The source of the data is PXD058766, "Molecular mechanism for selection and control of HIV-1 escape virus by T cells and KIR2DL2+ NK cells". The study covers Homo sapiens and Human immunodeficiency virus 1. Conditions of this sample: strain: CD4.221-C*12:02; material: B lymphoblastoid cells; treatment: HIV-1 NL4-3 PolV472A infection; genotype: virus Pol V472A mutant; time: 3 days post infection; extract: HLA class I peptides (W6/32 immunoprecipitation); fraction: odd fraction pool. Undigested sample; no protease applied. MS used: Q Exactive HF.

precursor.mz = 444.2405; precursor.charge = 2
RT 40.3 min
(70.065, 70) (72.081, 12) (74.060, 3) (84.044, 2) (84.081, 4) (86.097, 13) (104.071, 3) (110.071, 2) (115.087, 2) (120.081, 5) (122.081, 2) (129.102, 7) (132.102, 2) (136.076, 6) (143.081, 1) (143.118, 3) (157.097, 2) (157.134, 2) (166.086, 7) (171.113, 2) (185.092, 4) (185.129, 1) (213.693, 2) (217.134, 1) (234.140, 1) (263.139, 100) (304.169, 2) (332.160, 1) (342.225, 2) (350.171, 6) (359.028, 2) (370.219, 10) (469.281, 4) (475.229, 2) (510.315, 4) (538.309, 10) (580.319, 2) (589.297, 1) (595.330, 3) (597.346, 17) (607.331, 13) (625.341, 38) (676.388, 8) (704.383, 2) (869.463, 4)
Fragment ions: 166.086 y1 +F | 263.139 y2 +P | 350.171 y3 +S | 589.297 y6 +APA | 370.219 b4 | 234.140 b5++ +P | 538.309 b6 +A | 625.341 b7 +S | 332.160 y3-H2O | 607.331 b7-H2O | 304.169 b7-H2O++ | 704.383 b8-H2O | 342.225 a4 | 510.315 a6 | 597.346 a7 | 115.087 AA-CO internal | 143.081 AA internal | 157.097 SP-CO internal | 185.092 SP internal | 70.065 Imm-P | 120.081 Imm-F
Suggested sequence: RAAAPASPF
Probability: 0.99
Calculated mass: 886.4661 Da; Mass error: +0.4 ppm; Share of listed intensity explained: 77%; Cleavages seen: 6 of 8; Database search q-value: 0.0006